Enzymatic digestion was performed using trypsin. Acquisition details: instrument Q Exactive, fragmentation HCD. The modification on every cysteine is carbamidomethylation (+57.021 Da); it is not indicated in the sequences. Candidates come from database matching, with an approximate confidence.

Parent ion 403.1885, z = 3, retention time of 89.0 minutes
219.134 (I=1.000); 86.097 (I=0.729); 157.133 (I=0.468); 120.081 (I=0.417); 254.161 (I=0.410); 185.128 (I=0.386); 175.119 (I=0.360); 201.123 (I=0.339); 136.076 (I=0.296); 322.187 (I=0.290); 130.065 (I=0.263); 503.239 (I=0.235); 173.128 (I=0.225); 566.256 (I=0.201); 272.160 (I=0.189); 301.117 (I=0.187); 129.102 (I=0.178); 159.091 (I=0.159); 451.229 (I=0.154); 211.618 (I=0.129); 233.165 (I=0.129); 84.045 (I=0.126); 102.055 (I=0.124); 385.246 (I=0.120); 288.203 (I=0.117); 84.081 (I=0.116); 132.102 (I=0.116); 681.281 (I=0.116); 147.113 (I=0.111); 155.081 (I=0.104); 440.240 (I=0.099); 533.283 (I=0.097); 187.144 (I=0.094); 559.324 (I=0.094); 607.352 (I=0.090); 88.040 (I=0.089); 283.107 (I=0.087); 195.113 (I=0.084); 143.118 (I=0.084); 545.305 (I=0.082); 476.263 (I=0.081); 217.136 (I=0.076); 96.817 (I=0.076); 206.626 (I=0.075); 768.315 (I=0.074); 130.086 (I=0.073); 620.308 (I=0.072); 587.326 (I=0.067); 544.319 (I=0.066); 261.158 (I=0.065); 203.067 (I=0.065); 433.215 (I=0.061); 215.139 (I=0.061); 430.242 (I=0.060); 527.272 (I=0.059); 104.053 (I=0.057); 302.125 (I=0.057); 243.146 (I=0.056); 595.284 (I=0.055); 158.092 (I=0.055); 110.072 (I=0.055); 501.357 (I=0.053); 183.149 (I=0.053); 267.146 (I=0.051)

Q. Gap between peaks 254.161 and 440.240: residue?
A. The observed gap, 186.079, agrees with the residue mass of tryptophan (W), 186.079.

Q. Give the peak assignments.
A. 84.045 immonium E-H2O, 88.040 immonium D, 102.055 immonium E, 120.081 immonium F, 158.092 y1-NH3, 159.091 immonium W, 175.119 y1, 211.618 b3-H2O^2, 254.161 b2, 322.187 y2, 433.215 y3-H2O, 440.240 b3, 451.229 y3, 527.272 b4, 566.256 y4, 681.281 y5, 768.315 y6

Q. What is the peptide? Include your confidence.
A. RPWSDDEFR
Reliability: confident

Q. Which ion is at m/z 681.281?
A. m/z 681.281, ion y5, the last 5 residues (DDEFR), charge 1+.

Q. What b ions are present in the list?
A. b2, b3 and b4.